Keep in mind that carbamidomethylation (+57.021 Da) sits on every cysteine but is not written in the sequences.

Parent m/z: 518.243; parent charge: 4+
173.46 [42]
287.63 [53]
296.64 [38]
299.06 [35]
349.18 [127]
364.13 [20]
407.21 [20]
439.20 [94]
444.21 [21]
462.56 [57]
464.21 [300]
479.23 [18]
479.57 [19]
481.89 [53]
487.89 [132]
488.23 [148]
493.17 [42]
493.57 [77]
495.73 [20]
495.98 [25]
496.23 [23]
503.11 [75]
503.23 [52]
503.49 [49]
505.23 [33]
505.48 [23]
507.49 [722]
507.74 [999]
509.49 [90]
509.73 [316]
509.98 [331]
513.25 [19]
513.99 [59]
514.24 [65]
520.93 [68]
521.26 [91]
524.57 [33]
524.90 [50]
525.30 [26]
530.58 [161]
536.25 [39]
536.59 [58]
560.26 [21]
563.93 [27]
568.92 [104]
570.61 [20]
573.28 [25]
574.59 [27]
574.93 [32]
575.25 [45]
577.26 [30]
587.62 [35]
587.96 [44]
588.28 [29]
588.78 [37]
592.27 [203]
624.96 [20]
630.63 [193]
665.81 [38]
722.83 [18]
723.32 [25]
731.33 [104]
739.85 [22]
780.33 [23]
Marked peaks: 349.18 is y(3)+ +SSR, 464.21 is y(4)+ +D, 592.27 is y(5)+ +Q, 296.64 is y(5)++, 723.32 is y(6)+ +M, 780.33 is y(7)+ +G, 439.20 is y(8)++ +P, 520.93 is y(14)+++, 563.93 is y(15)+++ +E, 587.62 is y(16)+++ +A, 630.63 is y(17)+++ +E, 739.85 is b(13)++, 493.57 is b(13)+++, 536.25 is b(14)+++ +Q, 574.59 is b(15)+++ +D, 287.63 is y(5)-H2O++, 588.28 is b(10)-H2O++, 588.78 is b(10)-NH3++, 665.81 is b(12)-NH3++, 731.33 is b(13)-NH3++, 513.99 is precursor-NH3++++, 514.24 is precursor-NH3++++ 13C, 521.26 is y(14)+++ 13C, 536.59 is b(14)+++ 13C, 574.93 is b(15)+++ 13C, 587.96 is y(16)+++ 13C
Hits:
* (carb)-HEAESQRKPSPGMQDSSR 80%
* something unlisted 20%
Measured neutral mass: 2068.943 Da

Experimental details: The sample analysed here came from Mus musculus. Sample conditions: run type: fraction series; strain: C57BL/6; material: cerebellum; extract: synaptosome fraction; treatment: DSSO cross-linking; fraction: SCX fraction 19. Proteins were digested with trypsin. The fragmentation method was CID, and the measurements were made on LTQ Orbitrap Elite.